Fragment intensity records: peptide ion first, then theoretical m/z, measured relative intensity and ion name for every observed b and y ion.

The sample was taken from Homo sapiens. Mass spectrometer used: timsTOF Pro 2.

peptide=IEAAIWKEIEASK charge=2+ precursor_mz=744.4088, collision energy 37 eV
243.13|140 b2+,
305.18|498 y3+,
314.17|1000 b3+,
385.21|407 b4+,
434.22|407 y4+,
498.29|263 b5+,
547.31|477 y5+,
676.35|412 y6+,
684.37|321 b6+,
804.45|309 y7+,
812.47|292 b7+,
941.51|271 b8+,
990.53|251 y8+,
1054.59|481 b9+,
1103.61|473 y9+,
1174.65|41 y10+,
1183.64|45 b10+,
1245.68|181 y11+

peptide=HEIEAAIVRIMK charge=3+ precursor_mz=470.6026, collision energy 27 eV
267.11|608 b2+,
323.71|553 y5++,
380.19|838 b3+,
380.25|375 y6++,
391.24|194 y3+,
451.29|353 y8++,
509.24|796 b4+,
510.29|735 b9++,
515.81|36 y9++,
547.34|372 y4+,
566.83|401 b10++,
572.35|298 y10++,
580.27|738 b5+,
632.35|294 b11++,
636.87|217 y11++,
646.41|896 y5+,
651.31|1000 b6+,
759.49|427 y6+,
764.39|298 b7+,
830.53|560 y7+,
901.57|343 y8+,
1030.61|359 y9+

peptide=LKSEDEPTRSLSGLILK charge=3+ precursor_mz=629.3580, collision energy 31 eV
260.20|217 y2+,
329.22|292 b3+,
528.77|238 b9++,
573.29|135 b5+,
592.87|187 y11++,
628.83|168 b11++,
630.42|168 y6+,
657.39|266 y12++,
700.85|70 b13++,
702.33|313 b6+,
714.91|243 y13++,
743.50|150 y7+,
757.40|323 b14++,
779.43|206 y14++,
813.94|287 b15++,
822.94|1000 y15++,
870.48|164 b16++,
886.99|238 y16++,
900.43|180 b8+

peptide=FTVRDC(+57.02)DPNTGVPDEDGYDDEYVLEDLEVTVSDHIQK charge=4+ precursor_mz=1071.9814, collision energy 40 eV
364.19|345 y6++,
619.32|103 b5+,
632.27|848 b11++,
640.34|277 y5+,
681.81|1000 b12++,
813.42|190 y14++,
826.44|232 y7+,
852.37|274 b15++,
894.38|271 b7+,
909.88|297 b16++,
927.49|206 y8+,
938.39|152 b17++,
1019.93|306 b18++,
1026.56|281 y9+,
1205.57|436 y20++,
1206.52|206 b10+,
1234.08|223 y21++,
1263.54|90 b11+,
1291.59|155 y22++,
1356.11|255 y23++,
1362.61|348 b12+,
1462.15|213 y25++

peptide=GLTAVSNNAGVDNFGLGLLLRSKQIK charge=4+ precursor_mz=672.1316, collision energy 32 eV
272.16|576 b3+,
516.35|321 y4+,
529.30|136 b6+,
578.38|782 y10++,
634.92|638 y11++,
663.43|432 y12++,
736.97|350 y13++,
793.99|177 y14++,
828.42|202 b9+,
851.50|1000 y15++,
885.44|268 b10+,
901.04|560 y16++,
929.55|407 y17++,
965.07|506 y18++,
985.65|206 y8+,
1122.63|412 y21++

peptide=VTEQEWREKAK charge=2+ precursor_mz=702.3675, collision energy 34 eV
201.12|794 b2+,
218.15|1000 y2+,
346.24|897 y3+,
475.29|616 y4+,
631.39|507 y5+,
946.51|288 y7+,
1074.57|630 y8+,
1257.62|390 b10+

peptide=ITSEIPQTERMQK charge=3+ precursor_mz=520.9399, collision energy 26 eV
302.17|120 b3+,
406.21|191 y3+,
431.21|128 b4+,
509.26|565 y8++,
544.30|85 b5+,
562.31|120 y4+,
565.80|671 y9++,
630.32|277 y10++,
673.84|685 y11++,
691.36|160 y5+,
724.36|1000 y12++,
792.40|130 y6+,
920.46|162 y7+,
999.50|112 b9+,
1017.51|603 y8+,
1130.60|83 y9+,
1259.64|140 y10+

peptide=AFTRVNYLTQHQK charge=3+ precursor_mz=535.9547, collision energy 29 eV
275.17|217 y2+,
412.23|223 y3+,
476.26|326 b4+,
533.79|395 b9++,
540.29|306 y4+,
565.80|423 y9++,
575.33|378 b5+,
641.34|570 y5+,
666.35|333 b11++,
689.37|563 b6+,
694.38|471 y11++,
730.38|271 b12++,
754.42|220 y6+,
767.91|399 y12++,
852.44|1000 b7+,
917.48|217 y7+,
965.52|117 b8+,
1066.57|182 b9+

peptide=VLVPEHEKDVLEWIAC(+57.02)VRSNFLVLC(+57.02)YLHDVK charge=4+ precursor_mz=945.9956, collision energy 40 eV
213.16|416 b2+,
361.21|364 y3+,
498.27|428 y4+,
524.28|665 b9++,
573.80|919 y9++,
630.34|150 y10++,
630.35|405 b11++,
694.87|382 b12++,
774.41|520 y6+,
787.91|578 b13++,
844.46|786 b14++,
879.97|162 b15++,
882.47|555 y14++,
934.45|139 y7+,
1047.53|670 y8+,
1047.53|549 y17++,
1047.55|1000 b9+,
1087.57|717 b18++,
1104.08|729 y18++,
1146.60|254 y9+,
1197.12|445 y19++,
1261.64|520 y20++,
1261.65|243 b21++,
1367.72|503 b23++,
1504.28|457 b25++,
1607.83|422 y13+

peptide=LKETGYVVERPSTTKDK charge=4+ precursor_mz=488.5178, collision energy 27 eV
262.14|269 y2+,
466.76|308 y8++,
491.28|187 y4+,
529.30|271 b5+,
531.28|435 y9++,
580.82|1000 y10++,
588.32|246 b10++,
592.33|174 y5+,
630.35|438 y11++,
679.36|209 y6+,
692.36|296 b6+,
711.88|465 y12++,
740.39|299 y13++,
776.41|149 y7+,
790.92|25 y14++,
791.43|112 b7+,
845.46|169 b15++,
855.44|219 y15++,
1061.56|122 y9+,
1160.63|112 y10+

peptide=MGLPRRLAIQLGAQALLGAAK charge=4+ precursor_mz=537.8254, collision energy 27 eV
346.21|424 y4+,
459.29|463 y5+,
504.81|321 b9++,
568.84|1000 b10++,
572.38|128 y6+,
625.38|365 b11++,
627.38|234 y13++,
643.41|276 y7+,
653.89|813 b12++,
689.41|365 b13++,
753.44|312 b14++,
771.47|202 y8+,
788.96|184 b15++,
842.51|231 y9+,
845.50|163 b16++,
899.53|65 y10+,
1136.67|175 b10+

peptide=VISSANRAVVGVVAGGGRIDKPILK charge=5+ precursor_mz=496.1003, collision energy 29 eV
364.71|245 b7++,
470.33|193 y4+,
548.85|350 y10++,
577.34|335 b12++,
577.36|710 y11++,
598.43|260 y5+,
612.87|1000 y12++,
662.39|407 b14++,
662.41|812 y13++,
711.94|182 y14++,
728.40|238 b7+,
740.45|255 y15++,
789.99|367 y16++,
799.44|205 b8+,
826.54|130 y7+,
898.51|218 b9+,
1054.60|150 b11+,
1153.67|265 b12+,
1153.71|140 y11+,
1224.74|50 y12+,
1323.81|157 y13+